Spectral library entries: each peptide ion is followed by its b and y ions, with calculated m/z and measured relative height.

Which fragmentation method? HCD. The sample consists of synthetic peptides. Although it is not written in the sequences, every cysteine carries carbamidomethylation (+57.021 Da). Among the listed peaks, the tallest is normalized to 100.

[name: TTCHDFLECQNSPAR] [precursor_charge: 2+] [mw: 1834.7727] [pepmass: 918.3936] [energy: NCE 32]
175.119 / 25 (y1), 500.192 / 22 (b4), 544.284 / 22 (y5),
615.219 / 32 (b5), 737.331 / 41 (y12^2), 762.288 / 22 (b6),
817.346 / 27 (y13^2), 832.373 / 46 (y7), 875.372 / 27 (b7),
961.416 / 82 (y8), 1074.500 / 48 (y9), 1221.568 / 75 (y10),
1336.595 / 100 (y11), 1473.654 / 28 (y12)

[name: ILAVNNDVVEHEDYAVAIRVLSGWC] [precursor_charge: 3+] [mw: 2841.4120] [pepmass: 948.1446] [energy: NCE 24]
179.048 / 100 (y1), 227.175 / 64 (b2), 298.213 / 39 (b3),
365.128 / 23 (y2), 397.281 / 7 (b4), 422.149 / 14 (y3),
509.181 / 35 (y4), 839.462 / 6 (b8), 877.435 / 20 (y7),
990.519 / 16 (y8), 1061.550 / 35 (b19^2), 1061.556 / 35 (y9),
1109.533 / 5 (y19^2), 1111.084 / 20 (b20^2), 1160.625 / 12 (y10),
1167.626 / 28 (b21^2), 1211.142 / 17 (b22^2), 1223.576 / 27 (y21^2),
1231.662 / 10 (y11), 1239.653 / 8 (b23^2), 1273.111 / 16 (y22^2),
1308.629 / 45 (y23^2), 1332.693 / 18 (b24^2), 1333.675 / 71 (b12),
1394.725 / 6 (y12)

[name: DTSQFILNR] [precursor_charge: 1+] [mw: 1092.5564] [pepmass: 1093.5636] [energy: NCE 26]
175.119 / 14 (y1), 432.173 / 5 (b4), 579.241 / 13 (b5),
692.325 / 14 (b6), 805.409 / 7 (b7), 978.537 / 100 (y8)

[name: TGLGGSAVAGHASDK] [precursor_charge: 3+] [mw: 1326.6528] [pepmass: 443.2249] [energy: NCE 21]
147.113 / 2 (y1), 159.076 / 16 (b2), 262.140 / 1 (y2),
272.160 / 11 (b3), 279.138 / 1 (y5^2), 307.648 / 1 (y6^2),
329.182 / 2 (b4), 343.167 / 2 (y7^2), 349.172 / 1 (y3),
386.203 / 1 (b5), 392.701 / 2 (y8^2), 420.209 / 2 (y4),
428.220 / 3 (y9^2), 454.733 / 1 (b11^2), 471.736 / 5 (y10^2),
473.235 / 1 (b6), 500.246 / 18 (y11^2), 528.757 / 100 (y12^2),
544.273 / 1 (b7), 557.268 / 2 (y5), 585.299 / 38 (y13^2),
591.281 / 1 (b14^2), 613.810 / 24 (y14^2), 643.341 / 1 (b8),
685.326 / 11 (y7), 784.395 / 4 (y8), 855.432 / 1 (y9),
942.464 / 1 (y10), 1056.507 / 1 (y12)

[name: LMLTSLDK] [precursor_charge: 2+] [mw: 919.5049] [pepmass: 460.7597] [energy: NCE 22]
147.113 / 1 (y1), 245.132 / 37 (b2), 262.140 / 1 (y2),
338.697 / 2 (y6^2), 358.216 / 3 (b3), 375.224 / 1 (y3),
404.218 / 3 (y7^2), 459.264 / 1 (b4), 462.256 / 5 (y4),
546.296 / 1 (b5), 563.304 / 21 (y5), 659.380 / 23 (b6),
676.388 / 100 (y6), 774.407 / 1 (b7), 807.428 / 20 (y7)

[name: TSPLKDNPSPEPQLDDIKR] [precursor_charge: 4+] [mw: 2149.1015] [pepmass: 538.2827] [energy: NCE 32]
175.119 / 6 (y1), 189.087 / 26 (b2), 208.653 / 2 (y3^2),
266.166 / 2 (y4^2), 286.140 / 1 (b3), 303.214 / 2 (y2),
323.680 / 1 (y5^2), 328.854 / 1 (y8^3), 380.222 / 2 (y6^2),
404.219 / 6 (y10^3), 416.298 / 5 (y3), 427.224 / 1 (b8^2),
444.251 / 1 (y7^2), 465.581 / 1 (y12^3), 470.740 / 1 (b9^2),
492.777 / 100 (y8^2), 531.325 / 7 (y4), 557.299 / 2 (y9^2),
584.636 / 1 (y15^3), 605.825 / 41 (y10^2), 622.330 / 2 (y16^3),
642.346 / 1 (b6), 646.352 / 14 (y5), 649.341 / 6 (y11^2),
654.681 / 10 (y17^3), 659.337 / 1 (b18^3), 683.692 / 1 (y18^3),
697.867 / 4 (y12^2), 754.889 / 1 (y13^2), 756.389 / 8 (b7),
759.436 / 17 (y6), 812.402 / 1 (y14^2), 887.495 / 4 (y7),
932.992 / 1 (y16^2), 984.547 / 37 (y8), 1113.590 / 2 (y9),
1210.643 / 7 (y10)

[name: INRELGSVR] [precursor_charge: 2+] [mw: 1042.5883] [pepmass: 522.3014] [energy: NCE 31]
175.119 / 100 (y1), 228.134 / 11 (b2), 384.235 / 14 (b3),
408.738 / 13 (y7^2), 418.241 / 30 (y4), 465.759 / 20 (y8^2),
531.325 / 59 (y5), 626.362 / 11 (b5), 660.367 / 44 (y6),
683.383 / 13 (b6), 770.416 / 48 (b7), 869.484 / 56 (b8)

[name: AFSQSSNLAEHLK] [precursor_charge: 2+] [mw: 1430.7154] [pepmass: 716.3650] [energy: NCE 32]
147.113 / 9 (y1), 219.113 / 53 (b2), 260.197 / 13 (y2),
306.145 / 13 (b3), 397.256 / 31 (y3), 412.735 / 1 (y7^2),
434.203 / 3 (b4), 456.251 / 1 (y8^2), 499.767 / 4 (y9^2),
521.235 / 4 (b5), 526.298 / 20 (y4), 563.796 / 6 (y10^2),
597.336 / 37 (y5), 607.312 / 36 (y11^2), 643.312 / 1 (b12^2),
680.846 / 8 (y12^2), 710.420 / 16 (y6), 722.310 / 2 (b7),
824.462 / 22 (y7), 835.394 / 4 (b8), 906.432 / 1 (b9),
911.495 / 45 (y8), 998.527 / 100 (y9), 1035.474 / 1 (b10),
1126.585 / 13 (y10), 1172.533 / 3 (b11), 1213.617 / 46 (y11),
1285.617 / 2 (b12), 1360.686 / 1 (y12)